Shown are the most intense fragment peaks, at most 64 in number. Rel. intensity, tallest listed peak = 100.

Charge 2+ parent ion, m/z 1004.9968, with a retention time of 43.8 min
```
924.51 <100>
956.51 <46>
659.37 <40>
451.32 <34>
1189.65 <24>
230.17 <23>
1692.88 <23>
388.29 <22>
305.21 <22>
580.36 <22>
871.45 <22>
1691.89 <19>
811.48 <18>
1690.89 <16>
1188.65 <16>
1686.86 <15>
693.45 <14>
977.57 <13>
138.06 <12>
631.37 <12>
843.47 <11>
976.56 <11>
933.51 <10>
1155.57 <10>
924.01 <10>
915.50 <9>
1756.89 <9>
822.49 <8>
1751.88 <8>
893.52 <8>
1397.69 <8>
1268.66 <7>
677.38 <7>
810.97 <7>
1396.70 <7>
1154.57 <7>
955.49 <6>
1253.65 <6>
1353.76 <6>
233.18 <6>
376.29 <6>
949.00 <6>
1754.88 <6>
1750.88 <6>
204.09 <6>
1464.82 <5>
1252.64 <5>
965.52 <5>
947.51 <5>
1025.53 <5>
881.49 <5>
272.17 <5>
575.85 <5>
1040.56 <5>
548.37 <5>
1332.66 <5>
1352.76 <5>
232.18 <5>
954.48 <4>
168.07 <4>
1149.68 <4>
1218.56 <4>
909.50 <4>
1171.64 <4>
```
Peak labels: y1 +K(tmtpro) at 451.32, y2 +E at 580.36, y3 +I at 693.45, y4 +E at 822.49, y5 +A at 893.52, y6 +M(ox) at 1040.56, y8 +PD at 1252.64, y6-CH4SO at 976.56, y8-CH4SO at 1188.65, b3-H3PO4 at 659.37, b5-H3PO4 at 871.45, b8-H3PO4 at 1218.56, intact tag at 305.21, y6-CH4SO M+1 at 977.57, y8 M+1 at 1253.65
Best match: (ac)-S(ph)DK(tmtpro)PDM(ox)AEIEK(tmtpro)
Confidence: firm
Runners-up: -
Share of listed intensity explained: 29%; Bond coverage: 7 of 10; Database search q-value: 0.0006; Protein match: Thymosin beta-4 (TMSB4X, P62328); Location: 2-12; Residues the ladder does not order: S1-K3, P4-D5

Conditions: The sample was sourced from Homo sapiens. Sample details: strain: HEC-50B; material: cells; time: 12 days culture; extract: phosphopeptides (Fe-NTA enrichment); mixed conditions: wild type and MAPK14 knockout, 2D monolayer and 3D spheroid; fraction: 4. The digesting enzyme was trypsin. MS instrument: Orbitrap Exploris 480 | fragmentation: HCD.